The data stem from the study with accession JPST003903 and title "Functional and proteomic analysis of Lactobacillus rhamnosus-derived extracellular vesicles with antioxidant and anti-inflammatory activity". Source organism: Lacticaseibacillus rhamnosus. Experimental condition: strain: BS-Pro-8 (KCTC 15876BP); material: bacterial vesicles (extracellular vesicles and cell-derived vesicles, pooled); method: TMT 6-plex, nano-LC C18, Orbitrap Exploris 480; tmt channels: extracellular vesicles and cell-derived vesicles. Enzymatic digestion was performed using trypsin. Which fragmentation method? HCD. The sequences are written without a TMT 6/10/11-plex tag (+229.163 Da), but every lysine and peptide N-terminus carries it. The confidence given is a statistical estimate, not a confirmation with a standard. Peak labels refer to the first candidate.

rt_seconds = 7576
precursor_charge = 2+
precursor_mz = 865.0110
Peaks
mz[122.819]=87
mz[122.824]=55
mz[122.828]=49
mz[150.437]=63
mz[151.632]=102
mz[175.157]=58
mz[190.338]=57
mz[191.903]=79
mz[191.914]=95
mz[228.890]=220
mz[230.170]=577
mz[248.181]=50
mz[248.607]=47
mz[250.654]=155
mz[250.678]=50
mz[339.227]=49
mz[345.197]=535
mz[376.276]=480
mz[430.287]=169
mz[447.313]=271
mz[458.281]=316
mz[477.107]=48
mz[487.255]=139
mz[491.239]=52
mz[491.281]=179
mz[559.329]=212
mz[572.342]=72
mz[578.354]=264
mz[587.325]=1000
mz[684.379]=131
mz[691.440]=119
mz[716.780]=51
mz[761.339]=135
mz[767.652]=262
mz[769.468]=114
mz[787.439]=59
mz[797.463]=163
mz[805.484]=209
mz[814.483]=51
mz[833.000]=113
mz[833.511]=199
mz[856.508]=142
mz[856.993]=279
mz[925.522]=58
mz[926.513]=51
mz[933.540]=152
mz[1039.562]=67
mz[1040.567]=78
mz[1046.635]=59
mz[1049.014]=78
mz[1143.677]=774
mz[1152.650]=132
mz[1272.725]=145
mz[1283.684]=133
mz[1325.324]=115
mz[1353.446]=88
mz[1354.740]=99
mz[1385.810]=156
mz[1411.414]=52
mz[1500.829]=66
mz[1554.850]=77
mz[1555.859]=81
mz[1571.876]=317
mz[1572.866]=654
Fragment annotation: 230.170 [cleaved tag], 345.197 [b1], 376.276 [y1], 430.287 [a2], 447.313 [y2], 458.281 [b2], 572.342 [y8^2+], 578.354 [y3], 691.440 [y4], 805.484 [y5], 933.540 [y6], 1143.677 [y8]
Assignment: DIQPIQNLMAK
Confidence: 0.99
Alternative assignments: none found
Formula: C71[13C]8H135N17[15N]2O21S
Monoisotopic mass: 1728.0010 Da
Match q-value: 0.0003
Protein match: UPF0342 protein BWR10_08440 (BWR10_08440, A0A0D6UEF9)
Stretches of unproven order: P4-I5